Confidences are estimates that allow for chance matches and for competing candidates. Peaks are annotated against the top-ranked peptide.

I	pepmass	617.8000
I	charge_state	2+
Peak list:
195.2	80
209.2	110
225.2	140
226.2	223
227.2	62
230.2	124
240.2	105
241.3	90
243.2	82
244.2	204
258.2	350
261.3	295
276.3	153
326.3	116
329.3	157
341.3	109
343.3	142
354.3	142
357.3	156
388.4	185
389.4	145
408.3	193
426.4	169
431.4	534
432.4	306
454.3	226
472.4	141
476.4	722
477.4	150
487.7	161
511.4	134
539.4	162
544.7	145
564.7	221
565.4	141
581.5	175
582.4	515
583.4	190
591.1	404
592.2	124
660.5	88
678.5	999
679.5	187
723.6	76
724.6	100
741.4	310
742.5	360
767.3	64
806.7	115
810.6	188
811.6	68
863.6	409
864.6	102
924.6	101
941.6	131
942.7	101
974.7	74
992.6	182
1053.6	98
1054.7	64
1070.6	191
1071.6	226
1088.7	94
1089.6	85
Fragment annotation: [(678.5, "y6"), (476.4, "y4"), (863.6, "y8"), (591.1, "y5"), (258.2, "y2-18"), (741.4, "b7-18"), (1071.6, "b10-17"), (226.2, "b2-17"), (1070.6, "b10-18"), (679.5, "y6 M+1"), (992.6, "y9"), (539.4, "b5-18"), (276.3, "y2"), (477.4, "y4 M+1"), (354.3, "b3-18"), (225.2, "b2-18"), (941.6, "b9-18"), (592.2, "y5 M+1"), (806.7, "y7"), (864.6, "y8 M+1"), (942.7, "b9-18 M+1"), (1088.7, "b10"), (243.2, "b2"), (974.7, "y9-18")]
Putative peptide: QNEGKSDSLEK
Confidence: 99%
PTMs: none
Elemental formula: C49H83N15O22
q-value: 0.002
Protein match: SH3 and PX domain-containing protein 2A (SH3PXD2A, Q5TCZ1)
Residues: 918-928
Protein's organism: Homo sapiens
Stretches of unproven order: Q1-N2, S8-L9

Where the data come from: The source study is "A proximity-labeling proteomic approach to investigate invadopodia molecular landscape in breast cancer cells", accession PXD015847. The sample was obtained from Homo sapiens. Experimental condition: strain: MDA-MB-231; material: cells; extract: avidin pulldown of biotinylated proteins. The protein sample was treated with trypsin for digestion. Acquisition instrument: LTQ Orbitrap Velos. The fragment scans are low resolution (about ±0.5 m/z).